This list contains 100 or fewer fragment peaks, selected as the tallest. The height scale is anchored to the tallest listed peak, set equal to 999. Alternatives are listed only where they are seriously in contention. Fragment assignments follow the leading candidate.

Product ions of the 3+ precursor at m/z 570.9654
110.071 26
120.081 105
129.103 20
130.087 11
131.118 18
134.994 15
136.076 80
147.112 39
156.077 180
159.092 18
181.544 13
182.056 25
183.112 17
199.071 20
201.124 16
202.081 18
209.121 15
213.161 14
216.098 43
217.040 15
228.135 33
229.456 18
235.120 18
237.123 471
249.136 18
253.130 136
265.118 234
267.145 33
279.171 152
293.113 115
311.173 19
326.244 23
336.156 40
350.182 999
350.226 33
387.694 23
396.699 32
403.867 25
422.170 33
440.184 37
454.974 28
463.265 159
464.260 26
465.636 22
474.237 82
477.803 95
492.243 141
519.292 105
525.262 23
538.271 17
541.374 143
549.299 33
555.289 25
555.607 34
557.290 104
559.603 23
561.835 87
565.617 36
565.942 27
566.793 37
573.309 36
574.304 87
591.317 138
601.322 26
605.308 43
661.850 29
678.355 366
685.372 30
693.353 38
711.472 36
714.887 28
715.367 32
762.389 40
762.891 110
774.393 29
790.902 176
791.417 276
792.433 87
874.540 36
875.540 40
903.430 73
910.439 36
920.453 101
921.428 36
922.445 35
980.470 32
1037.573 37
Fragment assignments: y1 = 156.077, y2 = 253.130, y3 = 350.182, y4 = 463.265, y6 = 678.355, b2 = 265.118, b3 = 336.156, b5 = 492.243, b6 = 591.317, b9 = 920.453, y2-H2O = 235.120, y5-NH3 = 574.304, y11-H2O 2+ = 601.322, y14-H2O 2+ = 714.887, y14-NH3 2+ = 715.367, b5-H2O = 474.237, b6-H2O = 573.309, b9-NH3 = 903.430, a2 = 237.123, internal LS-H2O = 183.112, internal LS = 201.124, internal NS = 202.081, internal SQ = 216.098, internal AGV = 228.135, imm H = 110.071, imm Y = 136.076
Proposed peptide: TYAGVVNSQLSQLPPH, 0.99
Modifications: none; Elemental formula: C76H119N21O24; Monoisotopic mass: 1709.8737 Da; Explained intensity: 55%; Cleavages seen: 10 of 15; Protein's organism: Homo sapiens; Measured neutral mass: 1709.874 Da

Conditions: The sample material stems from Homo sapiens. For these spectra the fragmentation method was HCD.